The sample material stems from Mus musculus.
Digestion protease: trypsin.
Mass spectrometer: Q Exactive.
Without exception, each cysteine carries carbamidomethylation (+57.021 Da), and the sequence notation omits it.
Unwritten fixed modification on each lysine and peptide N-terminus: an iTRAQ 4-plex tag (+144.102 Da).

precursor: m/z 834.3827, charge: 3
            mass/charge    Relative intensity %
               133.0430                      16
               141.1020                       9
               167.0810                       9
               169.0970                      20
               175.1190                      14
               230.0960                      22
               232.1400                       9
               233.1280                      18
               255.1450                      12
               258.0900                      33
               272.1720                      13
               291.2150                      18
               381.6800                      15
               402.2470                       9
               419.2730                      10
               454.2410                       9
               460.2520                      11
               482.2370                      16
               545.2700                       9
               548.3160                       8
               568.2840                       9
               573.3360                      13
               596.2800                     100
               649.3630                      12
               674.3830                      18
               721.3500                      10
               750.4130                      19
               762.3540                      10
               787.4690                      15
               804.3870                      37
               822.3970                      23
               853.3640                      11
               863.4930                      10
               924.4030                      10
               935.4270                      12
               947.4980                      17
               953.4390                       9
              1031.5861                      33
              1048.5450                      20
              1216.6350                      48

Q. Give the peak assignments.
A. 175.1190: y1 +R; 272.1720: y2 +P; 460.2520: y4 +ST; 573.3360: y5 +L; 674.3830: y6 +T; 787.4690: y7 +L; 947.4980: y8 +C; 1048.5450: y9 +T; 1216.6350: y11 +PA; 953.4390: y17++; 232.1400: b1 +S; 482.2370: b3 +SY; 596.2800: b4 +N; 853.3640: b6 +PC; 924.4030: b7 +A; 255.1450: y2-NH3; 454.2410: a3; 568.2840: a4; 141.1020: PA-CO internal; 169.0970: PA internal; 230.0960: PC-CO internal; 258.0900: PC internal; 133.0430: immonium C(cam)

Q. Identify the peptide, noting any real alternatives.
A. {"SSYNPCANSCPATCLTLSTPR": "99%"}

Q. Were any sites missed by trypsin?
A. Missed sites: 0.

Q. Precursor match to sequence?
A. The theoretical m/z is 834.3828, which gives an error of -0.2 ppm.

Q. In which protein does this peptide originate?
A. Zonadhesin (Zan, O88799), residues 1945 to 1965; number of other genes with the same peptide: 1.